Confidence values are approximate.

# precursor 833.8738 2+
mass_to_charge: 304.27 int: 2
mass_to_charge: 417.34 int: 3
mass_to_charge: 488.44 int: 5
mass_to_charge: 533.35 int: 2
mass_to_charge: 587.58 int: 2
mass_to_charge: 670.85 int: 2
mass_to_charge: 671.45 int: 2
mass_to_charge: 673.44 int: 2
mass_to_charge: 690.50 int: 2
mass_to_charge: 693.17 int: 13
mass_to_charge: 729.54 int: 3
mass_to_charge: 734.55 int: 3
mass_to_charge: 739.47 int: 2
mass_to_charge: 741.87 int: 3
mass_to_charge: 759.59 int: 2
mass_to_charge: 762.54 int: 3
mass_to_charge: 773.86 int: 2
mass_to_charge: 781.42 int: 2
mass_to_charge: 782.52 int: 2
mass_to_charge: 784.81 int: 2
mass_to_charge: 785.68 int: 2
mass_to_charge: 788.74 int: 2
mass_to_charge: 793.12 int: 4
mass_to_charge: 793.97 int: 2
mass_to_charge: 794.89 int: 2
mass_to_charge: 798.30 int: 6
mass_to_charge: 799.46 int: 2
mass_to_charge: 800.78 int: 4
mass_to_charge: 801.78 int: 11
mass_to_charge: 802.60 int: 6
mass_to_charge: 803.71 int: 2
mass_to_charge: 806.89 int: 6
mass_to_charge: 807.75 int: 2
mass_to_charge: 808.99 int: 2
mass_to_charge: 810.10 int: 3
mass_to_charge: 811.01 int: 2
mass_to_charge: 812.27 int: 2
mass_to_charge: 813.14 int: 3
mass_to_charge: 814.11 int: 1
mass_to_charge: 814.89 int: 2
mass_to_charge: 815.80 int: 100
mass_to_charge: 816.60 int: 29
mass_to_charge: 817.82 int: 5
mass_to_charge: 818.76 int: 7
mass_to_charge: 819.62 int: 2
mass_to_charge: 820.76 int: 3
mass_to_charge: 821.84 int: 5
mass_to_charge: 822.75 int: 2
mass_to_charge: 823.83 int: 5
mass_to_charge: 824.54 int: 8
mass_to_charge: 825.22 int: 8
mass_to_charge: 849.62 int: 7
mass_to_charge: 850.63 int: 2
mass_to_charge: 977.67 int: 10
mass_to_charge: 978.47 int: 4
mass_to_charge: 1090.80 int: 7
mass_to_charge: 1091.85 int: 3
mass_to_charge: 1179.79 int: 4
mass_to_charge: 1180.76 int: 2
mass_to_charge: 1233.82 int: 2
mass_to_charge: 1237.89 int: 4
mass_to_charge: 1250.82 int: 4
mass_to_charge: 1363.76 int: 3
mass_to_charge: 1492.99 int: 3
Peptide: ANDEM(ox)IQDM(ox)VALER
Est. probability: 99%
Elemental formula: C66H111N19O27S2
Bond coverage: 10 of 13
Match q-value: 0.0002
Order not shown by the fragments: A1-E4
Matched peaks: 304.27 y2, 417.34 y3, 488.44 y4, 587.58 y5, 734.55 y6, 801.78 b7-NH3, 802.60 b7-NH3+i, 818.76 b7, 819.62 b7+i, 825.22 prec-H2O^2, 849.62 y7, 850.63 y7+i, 977.67 y8, 1090.80 y9, 1091.85 y9+i, 1179.79 b10, 1180.76 b10+i, 1237.89 y10, 1250.82 b11, 1363.76 b12, 1492.99 b13

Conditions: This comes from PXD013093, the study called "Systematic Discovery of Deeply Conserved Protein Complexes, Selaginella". Sampled organism(s): Selaginella moellendorffii. Sample details: run type: fraction series; material: green tissue; extract: native protein extract, size exclusion chromatography; fraction: SEC fraction 23. Digestion protease: trypsin. MS instrument: Orbitrap Fusion Lumos. The fragment scans are low resolution (about ±0.5 m/z).